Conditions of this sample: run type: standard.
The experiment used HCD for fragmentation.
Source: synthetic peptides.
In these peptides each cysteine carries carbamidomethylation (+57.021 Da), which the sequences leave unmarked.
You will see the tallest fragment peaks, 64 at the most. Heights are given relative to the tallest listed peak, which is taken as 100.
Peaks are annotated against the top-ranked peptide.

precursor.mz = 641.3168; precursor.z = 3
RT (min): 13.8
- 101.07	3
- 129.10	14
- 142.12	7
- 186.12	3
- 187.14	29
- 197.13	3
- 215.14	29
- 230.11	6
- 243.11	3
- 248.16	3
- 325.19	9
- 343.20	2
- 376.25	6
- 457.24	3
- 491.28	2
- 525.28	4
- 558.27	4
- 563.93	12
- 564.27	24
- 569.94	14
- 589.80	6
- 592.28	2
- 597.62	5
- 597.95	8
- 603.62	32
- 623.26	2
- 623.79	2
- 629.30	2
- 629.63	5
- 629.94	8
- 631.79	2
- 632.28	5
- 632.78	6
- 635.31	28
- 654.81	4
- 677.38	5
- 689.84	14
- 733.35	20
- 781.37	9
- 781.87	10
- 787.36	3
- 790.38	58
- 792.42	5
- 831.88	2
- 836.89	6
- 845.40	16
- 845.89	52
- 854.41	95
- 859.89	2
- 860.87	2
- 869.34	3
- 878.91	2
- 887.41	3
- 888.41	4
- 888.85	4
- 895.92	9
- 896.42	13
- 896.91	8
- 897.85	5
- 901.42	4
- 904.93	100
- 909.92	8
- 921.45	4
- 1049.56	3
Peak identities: y2 = 248.16 | y3 = 376.25 | y4 = 491.28 | y6 = 677.38 | y7 = 792.42 | y8 = 921.45 | y9++ = 525.28 | y10++ = 589.80 | y12++ = 689.84 | y13++ = 733.35 | y14++ = 790.38 | y15++ = 854.41 | y15+++ = 569.94 | y16++ = 904.93 | y16+++ = 603.62 | b2 = 215.14 | b3 = 343.20 | b4 = 457.24 | b16++ = 888.41 | y1-H2O = 129.10 | y14-H2O++ = 781.37 | y15-H2O++ = 845.40 | y15-NH3++ = 845.89 | y16-H2O++ = 895.92 | y16-NH3++ = 896.42 | b2-H2O = 197.13 | b3-H2O = 325.19 | a2 = 187.14 | precursor-H2O+++ = 635.31 | int(TQ) = 230.11 | int(QN) = 243.11 | imm Q = 101.07 | y14-H2O++ isotope = 781.87
Candidate: ITQNSAEEKEDSVDKTK (99%)
Modified residues: none
Chemical formula: C78H132N22O34
Calculated mass: 1920.9276 Da
Mass error: +0.5 ppm
Bond coverage: 14 of 16
Measured neutral mass: 1920.929 Da